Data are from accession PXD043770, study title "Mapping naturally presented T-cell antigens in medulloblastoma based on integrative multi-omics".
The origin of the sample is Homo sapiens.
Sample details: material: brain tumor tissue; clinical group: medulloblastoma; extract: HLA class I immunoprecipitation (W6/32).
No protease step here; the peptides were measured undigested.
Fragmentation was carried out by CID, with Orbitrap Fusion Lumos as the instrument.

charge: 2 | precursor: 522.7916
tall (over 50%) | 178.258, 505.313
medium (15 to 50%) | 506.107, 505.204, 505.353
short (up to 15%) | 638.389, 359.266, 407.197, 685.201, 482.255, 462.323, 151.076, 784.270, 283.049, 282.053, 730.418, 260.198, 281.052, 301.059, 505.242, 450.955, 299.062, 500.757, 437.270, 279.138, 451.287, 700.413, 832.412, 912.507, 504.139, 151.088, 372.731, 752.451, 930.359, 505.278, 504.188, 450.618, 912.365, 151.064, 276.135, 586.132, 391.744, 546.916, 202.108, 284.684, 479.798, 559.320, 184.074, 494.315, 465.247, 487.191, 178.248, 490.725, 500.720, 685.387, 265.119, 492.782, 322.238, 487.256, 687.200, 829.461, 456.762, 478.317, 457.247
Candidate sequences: {"SLNPLIQM[+15.9949]L": 0.90}
Mods: oxidation on M8 | Molecular formula: C46H81N11O14S | Monoisotopic mass: 1043.5685 Da | Share of listed intensity explained: 8% | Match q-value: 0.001 | Protein: Probable E3 ubiquitin-protein ligase HERC6 (HERC6, Q8IVU3) | Position in protein: 530-538 | Order not shown by the fragments: S1-N3, P4-I6, M8-L9
Assigned peaks:
279.138  y2
407.197  y3
638.389  b6
730.418  y6